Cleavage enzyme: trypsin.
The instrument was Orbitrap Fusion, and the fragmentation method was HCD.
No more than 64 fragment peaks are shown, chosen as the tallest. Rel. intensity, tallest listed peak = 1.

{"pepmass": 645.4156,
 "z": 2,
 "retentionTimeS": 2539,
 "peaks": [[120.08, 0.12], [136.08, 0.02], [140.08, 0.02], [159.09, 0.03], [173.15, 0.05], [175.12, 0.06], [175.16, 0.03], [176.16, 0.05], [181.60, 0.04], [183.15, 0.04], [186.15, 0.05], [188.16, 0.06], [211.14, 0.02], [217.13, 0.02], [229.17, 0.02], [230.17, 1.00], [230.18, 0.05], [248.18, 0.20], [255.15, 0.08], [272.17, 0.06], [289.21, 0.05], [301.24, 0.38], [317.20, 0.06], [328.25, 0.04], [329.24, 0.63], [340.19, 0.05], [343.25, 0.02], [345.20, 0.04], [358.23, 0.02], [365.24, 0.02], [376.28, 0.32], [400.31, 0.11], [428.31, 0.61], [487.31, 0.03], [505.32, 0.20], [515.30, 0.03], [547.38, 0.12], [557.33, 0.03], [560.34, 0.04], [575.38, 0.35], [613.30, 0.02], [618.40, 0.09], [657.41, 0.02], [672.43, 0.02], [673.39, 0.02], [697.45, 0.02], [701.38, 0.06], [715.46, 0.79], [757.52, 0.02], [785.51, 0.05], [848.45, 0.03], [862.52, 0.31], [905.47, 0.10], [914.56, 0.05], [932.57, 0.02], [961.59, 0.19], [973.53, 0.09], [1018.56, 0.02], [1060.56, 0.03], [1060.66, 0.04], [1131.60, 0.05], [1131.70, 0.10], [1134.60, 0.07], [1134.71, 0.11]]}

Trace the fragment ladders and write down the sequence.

Charge 2+ and m/z 645.4156 put the neutral mass of the precursor at 1288.817 Da.

Beginning at water plus a proton (19.018), read the y ions from the C-terminus:
y1 376.28: +357.26 = K(+229.16)
y2 505.32: +129.04 = E
y3 618.40: +113.08 = L/I
y4 715.46: +97.06 = P
y5 862.52: +147.06 = F
y6 961.59: +99.07 = V
The whole peptide (MH+) lies 328.23 above the last y ion, matching V with the terminal +229.16

b series, N-terminal residue first, counted from a proton (1.007):
b1 329.24: +328.23 = V with the terminal +229.16
b2 428.31: +99.07 = V
b3 575.38: +147.07 = F
b4 672.43: +97.05 = P
b5 785.51: +113.08 = L/I
b6 914.56: +129.05 = E
Beyond the last b ion, up to the whole peptide (MH+, less water): 357.25 = K(+229.16)

The sequence assigned to this spectrum is (tmt)-VVFPLEK(tmt), and its computed mass is 1288.816 Da. The masses do not tell L from I, so that choice is not read from the ladders.

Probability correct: 0.99
Peak assignments: 230.17 cleaved tag; 715.46 y4; 329.24 b1; 428.31 b2; 301.24 a1; 575.38 b3; 376.28 y1; 862.52 y5; 505.32 y2; 961.59 y6; 120.08 imm. F; 547.38 a3; 400.31 a2; 618.40 y3; 785.51 b5; 914.56 b6; 340.19 internal PLE; 183.15 internal PL-CO; 487.31 y2-H2O; 211.14 internal PL; 757.52 a5; 697.45 y4-H2O; 358.23 y4²⁺; 672.43 b4